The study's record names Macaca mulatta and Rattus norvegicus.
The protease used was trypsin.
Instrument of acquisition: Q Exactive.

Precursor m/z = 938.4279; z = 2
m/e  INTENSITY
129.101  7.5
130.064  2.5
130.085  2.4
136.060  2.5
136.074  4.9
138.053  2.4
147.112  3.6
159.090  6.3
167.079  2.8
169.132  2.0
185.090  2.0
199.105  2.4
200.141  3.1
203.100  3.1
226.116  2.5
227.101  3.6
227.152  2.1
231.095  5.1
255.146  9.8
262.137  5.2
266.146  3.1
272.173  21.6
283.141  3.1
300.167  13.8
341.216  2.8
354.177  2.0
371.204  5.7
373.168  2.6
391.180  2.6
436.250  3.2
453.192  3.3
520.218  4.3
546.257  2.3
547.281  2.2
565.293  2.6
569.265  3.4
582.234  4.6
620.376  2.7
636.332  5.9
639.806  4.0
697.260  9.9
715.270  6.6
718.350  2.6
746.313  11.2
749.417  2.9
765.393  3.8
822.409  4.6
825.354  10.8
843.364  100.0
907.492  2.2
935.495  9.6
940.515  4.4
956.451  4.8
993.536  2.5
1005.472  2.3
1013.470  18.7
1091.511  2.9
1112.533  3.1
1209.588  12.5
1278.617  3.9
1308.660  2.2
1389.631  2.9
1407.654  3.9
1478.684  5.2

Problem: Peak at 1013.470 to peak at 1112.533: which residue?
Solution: Observed 99.063, residue mass 99.068, matched to valine (V).

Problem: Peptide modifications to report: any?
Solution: Yes, this peptide has phosphorylation on S5.

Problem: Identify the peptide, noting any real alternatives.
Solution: WLAES[+79.9663]PVGLPPEEEDK - very high, 99%

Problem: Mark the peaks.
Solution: 147.11 = y1; 262.14 = y2; 391.18 = y3; 520.22 = y4; 746.31 = y6; 843.36 = y7; 956.45 = y8; 1013.47 = y9; 1112.53 = y10; 1209.59 = y11; 300.17 = b2; 371.20 = b3; 129.10 = y1-H2O; 130.09 = y1-NH3; 373.17 = y3-H2O; 825.35 = y7-H2O; 1278.62 = y12-H3PO4; 639.81 = y12-H3PO4 2+; 1407.65 = y13-H3PO4; 1478.68 = y14-H3PO4; 569.27 = b5-H3PO4; 765.39 = b7-H3PO4; 822.41 = b8-H3PO4; 935.50 = b9-H3PO4; 272.17 = a2; 199.11 = int(PE-CO); 227.10 = int(PE); 453.19 = int(PPEE); 582.23 = int(PPEEE); 697.26 = int(PPEEED); 159.09 = immonium W